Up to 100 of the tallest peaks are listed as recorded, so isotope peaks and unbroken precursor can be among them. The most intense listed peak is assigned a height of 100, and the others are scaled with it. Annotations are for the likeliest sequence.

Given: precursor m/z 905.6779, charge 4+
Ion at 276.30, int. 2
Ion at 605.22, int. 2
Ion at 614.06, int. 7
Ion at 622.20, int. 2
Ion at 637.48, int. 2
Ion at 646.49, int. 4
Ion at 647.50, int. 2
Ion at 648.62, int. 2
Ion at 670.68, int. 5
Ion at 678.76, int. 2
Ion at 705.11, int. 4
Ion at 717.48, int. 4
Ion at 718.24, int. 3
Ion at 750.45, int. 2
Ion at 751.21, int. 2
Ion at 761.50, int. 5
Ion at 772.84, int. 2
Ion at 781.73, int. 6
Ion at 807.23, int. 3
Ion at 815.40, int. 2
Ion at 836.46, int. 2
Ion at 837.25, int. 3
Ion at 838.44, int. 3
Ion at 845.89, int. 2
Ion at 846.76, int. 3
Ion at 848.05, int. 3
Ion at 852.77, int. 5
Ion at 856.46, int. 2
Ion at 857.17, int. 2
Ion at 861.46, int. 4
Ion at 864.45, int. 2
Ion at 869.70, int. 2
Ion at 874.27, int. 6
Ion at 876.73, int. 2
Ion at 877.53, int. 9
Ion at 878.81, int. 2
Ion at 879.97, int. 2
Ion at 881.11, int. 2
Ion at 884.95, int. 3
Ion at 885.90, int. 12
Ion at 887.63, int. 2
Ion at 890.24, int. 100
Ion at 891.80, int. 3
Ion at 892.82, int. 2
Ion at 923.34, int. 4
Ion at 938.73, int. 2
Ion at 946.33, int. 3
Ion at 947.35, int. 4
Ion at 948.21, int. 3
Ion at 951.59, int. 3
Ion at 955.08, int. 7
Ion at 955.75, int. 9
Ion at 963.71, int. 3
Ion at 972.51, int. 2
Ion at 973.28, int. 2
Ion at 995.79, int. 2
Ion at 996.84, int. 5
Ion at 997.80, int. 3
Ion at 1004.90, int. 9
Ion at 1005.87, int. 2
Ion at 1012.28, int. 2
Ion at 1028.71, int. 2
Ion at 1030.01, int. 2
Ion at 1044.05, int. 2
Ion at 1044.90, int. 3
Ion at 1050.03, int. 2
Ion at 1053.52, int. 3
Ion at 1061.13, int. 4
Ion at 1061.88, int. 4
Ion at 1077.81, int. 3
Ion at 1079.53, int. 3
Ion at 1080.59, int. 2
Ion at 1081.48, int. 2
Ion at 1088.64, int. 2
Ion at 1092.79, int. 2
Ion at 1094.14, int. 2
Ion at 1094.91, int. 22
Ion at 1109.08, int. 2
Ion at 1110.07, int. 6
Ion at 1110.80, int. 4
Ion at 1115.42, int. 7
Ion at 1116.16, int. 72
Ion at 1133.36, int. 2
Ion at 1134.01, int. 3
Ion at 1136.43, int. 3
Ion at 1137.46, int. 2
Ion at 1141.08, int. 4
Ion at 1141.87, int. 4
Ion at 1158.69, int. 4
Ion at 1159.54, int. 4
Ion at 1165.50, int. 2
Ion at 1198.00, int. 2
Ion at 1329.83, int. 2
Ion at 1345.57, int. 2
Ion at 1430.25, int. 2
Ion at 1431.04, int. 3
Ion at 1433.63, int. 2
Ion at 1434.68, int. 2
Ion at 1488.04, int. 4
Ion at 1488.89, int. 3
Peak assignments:
y2 276.30
y5 646.49
y6 761.50
y13 1433.63
y15^2 845.89
y17^2 955.08
y18^2 1004.90
y19^2 1061.13
y20^2 1141.08
y23^3 890.24
b8 951.59
b9 1079.53
b17^2 1030.01
b18^2 1094.14
y5 isotope 647.50
b9 isotope 1080.59
y13 isotope 1434.68
First choice: DVMQNHLLQM[Oxidation]LC[Carbamidomethyl]LVAM[Oxidation]EKPASTNSDDVRDEK (probable, 95%)
Chemical formula: C148H247N43O54S4; Precursor mass error: +1.1 ppm; Source protein: Glucose-6-phosphate 1-dehydrogenase (G6PD, P11413); Location: 258-288; Precursor neutral mass: 3618.682 Da

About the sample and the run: Organism of origin: Homo sapiens. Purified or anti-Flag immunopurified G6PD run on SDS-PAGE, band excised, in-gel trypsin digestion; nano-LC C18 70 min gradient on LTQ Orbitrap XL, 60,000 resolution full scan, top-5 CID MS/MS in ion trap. The sample: genotype: G6PD site-specific acetyl-lysine K403; extract: in-gel trypsin digest of G6PD band. The digestion used trypsin. Fragmented using CID. Fragment m/z values are accurate only to about 0.5.